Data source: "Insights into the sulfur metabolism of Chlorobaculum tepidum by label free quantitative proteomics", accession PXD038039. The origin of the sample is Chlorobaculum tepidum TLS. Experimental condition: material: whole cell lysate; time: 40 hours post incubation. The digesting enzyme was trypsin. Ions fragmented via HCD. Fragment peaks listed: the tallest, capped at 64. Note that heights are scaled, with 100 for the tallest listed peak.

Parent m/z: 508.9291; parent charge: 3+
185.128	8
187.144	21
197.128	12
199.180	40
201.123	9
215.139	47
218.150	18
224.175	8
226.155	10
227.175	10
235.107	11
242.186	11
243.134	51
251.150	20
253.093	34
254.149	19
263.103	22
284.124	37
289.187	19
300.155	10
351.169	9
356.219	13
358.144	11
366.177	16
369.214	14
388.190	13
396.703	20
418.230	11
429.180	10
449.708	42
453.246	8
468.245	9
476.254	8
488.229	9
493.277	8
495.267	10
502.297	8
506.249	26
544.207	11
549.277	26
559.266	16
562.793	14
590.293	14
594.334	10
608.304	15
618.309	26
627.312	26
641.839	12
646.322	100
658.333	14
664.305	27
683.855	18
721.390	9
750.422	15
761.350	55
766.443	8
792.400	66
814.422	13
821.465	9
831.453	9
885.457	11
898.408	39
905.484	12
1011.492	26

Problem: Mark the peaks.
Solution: 218.15: y2 | 289.19: y3 | 418.23: y4 | 646.32: y6 | 761.35: y7 | 898.41: y8 | 449.71: y8 2+ | 1011.49: y9 | 506.25: y9 2+ | 562.79: y10 2+ | 627.31: y11 2+ | 683.86: y12 2+ | 201.12: y2-NH3 | 618.31: y11-H2O 2+ | 254.15: b3-H2O | 356.22: internal IEI | 358.14: internal PME | 366.18: internal LHD | 429.18: internal PMEA | 493.28: internal EILH

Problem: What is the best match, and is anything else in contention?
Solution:
1) GTIEILHDPMEAAK (near certain, 99%)
Likely interfering peptide: KLPADIAGVVAHGM(+15.99)K [z=3] - 242.19: b2 | 351.17: y3 | 488.23: y4 | 559.27: y5 | 658.33: y6 | 766.44: b8 | 814.42: y8 | 885.46: y9